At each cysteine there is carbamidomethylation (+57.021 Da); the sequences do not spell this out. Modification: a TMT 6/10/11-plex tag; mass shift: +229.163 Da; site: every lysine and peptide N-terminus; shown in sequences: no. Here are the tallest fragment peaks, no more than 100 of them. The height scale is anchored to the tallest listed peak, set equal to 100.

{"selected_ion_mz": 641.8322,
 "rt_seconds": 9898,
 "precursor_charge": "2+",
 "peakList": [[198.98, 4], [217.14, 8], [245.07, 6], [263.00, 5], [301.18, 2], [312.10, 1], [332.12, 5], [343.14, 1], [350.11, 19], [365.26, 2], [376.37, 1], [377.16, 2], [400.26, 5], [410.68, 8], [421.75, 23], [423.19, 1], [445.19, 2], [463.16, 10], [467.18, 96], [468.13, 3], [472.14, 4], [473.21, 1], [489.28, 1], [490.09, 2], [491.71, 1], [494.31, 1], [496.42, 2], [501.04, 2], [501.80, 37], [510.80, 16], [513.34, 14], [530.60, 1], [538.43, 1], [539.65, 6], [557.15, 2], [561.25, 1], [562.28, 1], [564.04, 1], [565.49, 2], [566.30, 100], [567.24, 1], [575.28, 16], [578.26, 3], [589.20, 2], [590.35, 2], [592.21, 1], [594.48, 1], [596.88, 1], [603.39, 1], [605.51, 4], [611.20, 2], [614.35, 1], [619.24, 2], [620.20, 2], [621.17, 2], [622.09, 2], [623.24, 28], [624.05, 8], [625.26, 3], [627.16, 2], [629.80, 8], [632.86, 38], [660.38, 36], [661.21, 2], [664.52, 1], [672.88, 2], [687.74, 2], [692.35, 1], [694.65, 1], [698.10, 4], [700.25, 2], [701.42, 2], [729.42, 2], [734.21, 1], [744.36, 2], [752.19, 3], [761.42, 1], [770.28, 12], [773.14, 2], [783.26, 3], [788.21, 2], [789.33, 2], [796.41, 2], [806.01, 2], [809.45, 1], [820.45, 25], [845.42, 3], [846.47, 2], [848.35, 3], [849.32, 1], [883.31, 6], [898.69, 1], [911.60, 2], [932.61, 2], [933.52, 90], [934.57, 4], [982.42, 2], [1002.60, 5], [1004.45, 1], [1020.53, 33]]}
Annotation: y_2-H2O = 245.07, y_2 = 263.00, y_3-H2O = 332.12, y_3 = 350.11, b_2 = 400.26, y_4 = 463.16, b_3 = 513.34, y_5 = 623.24, y_5 iso1 = 624.05, precursor-H2O^2+ = 632.86, b_4 = 660.38, b_4 iso1 = 661.21, y_6-H2O = 752.19, y_6 = 770.28, b_5 = 820.45, y_7 = 883.31, b_6 = 933.52, b_6 iso1 = 934.57, y_8 = 982.42, b_7-H2O = 1002.60, b_7 = 1020.53
Peptide: AVLFCLSED 99%
Calculated mass: 1281.6478 Da
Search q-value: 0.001
Protein: Cofilin-1 (CFL1, P23528)
Position in protein: 35-43

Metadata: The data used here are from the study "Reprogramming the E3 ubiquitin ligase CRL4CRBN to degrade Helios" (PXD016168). Source species: Homo sapiens. Sample conditions: run type: fraction series; strain: Jurkat; material: cells; health: T-cell acute lymphoblastic leukemia cell line; time: 4 hours; tmt channels: vehicle (DMSO) x3, ALV1 1 µM, ALV2 1 µM; fraction: 3. The enzyme used for digestion was trypsin. Fragmentation: CID; instrument: Orbitrap Fusion Lumos. Low-resolution MS/MS; allow 0.5 m/z on fragment masses.